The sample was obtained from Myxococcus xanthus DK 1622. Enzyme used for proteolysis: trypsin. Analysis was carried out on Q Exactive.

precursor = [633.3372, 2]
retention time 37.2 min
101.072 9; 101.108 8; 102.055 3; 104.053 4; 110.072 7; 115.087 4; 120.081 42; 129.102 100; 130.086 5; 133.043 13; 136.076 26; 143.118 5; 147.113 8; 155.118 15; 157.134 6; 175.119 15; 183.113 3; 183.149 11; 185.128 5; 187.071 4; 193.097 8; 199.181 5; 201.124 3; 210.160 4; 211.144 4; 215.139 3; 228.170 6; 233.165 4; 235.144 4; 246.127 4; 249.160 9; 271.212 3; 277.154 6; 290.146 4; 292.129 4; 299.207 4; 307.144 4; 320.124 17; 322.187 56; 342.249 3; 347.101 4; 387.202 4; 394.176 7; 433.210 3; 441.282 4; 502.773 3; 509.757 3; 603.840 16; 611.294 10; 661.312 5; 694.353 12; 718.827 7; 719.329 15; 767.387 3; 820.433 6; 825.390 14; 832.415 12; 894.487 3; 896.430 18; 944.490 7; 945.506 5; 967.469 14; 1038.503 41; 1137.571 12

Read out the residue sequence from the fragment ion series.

For the precursor at m/z 633.3372 in charge state 2+, the neutral mass is 1264.660 Da.

y ions: C-terminus first, starting mass water plus a proton (19.018):
y1 175.119: +156.101 = R
y2 322.187: +147.068 = F
y ion 694.353: +372.166 = perhaps W + W
y ion 825.390: +131.037 = M
y ion 896.430: +71.040 = A
y ion 967.469: +71.039 = A
y ion 1038.503: +71.034 = A
y ion 1137.571: +99.068 = V
MH+ minus the last y ion: 128.10 = K

Start at 1.007 (a proton) and follow the b series from the N-terminus:
b2 228.170: +227.163 = maybe K + V; order not shown
b3 299.207: +71.037 = A
b5 441.282: +142.075 = perhaps A + A
b ion 944.490: +503.208 = an unread stretch
Spacing between the final b ion and MH+ minus water: 303.17 = maybe F + R; order not shown

Putting the steps together: KVAAAM<372.166>FR. This is not a full sequence.

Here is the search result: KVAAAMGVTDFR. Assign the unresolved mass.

372.166 = GVTD (calculated 372.164)
The whole peptide comes to 1264.660 Da, against 1264.660 measured.

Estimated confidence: 99%
Ion assignments:
ion	m/z
y1	175.12
y2	322.19
y6	694.35
y7	825.39
y8	896.43
y9	967.47
y10	1038.50
y11	1137.57
b2	228.17
b3	299.21
b5	441.28
b10	944.49
b2-H2O	210.16
b2-NH3	211.14
a1	101.11
a3	271.21
immonium M	104.05
immonium F	120.08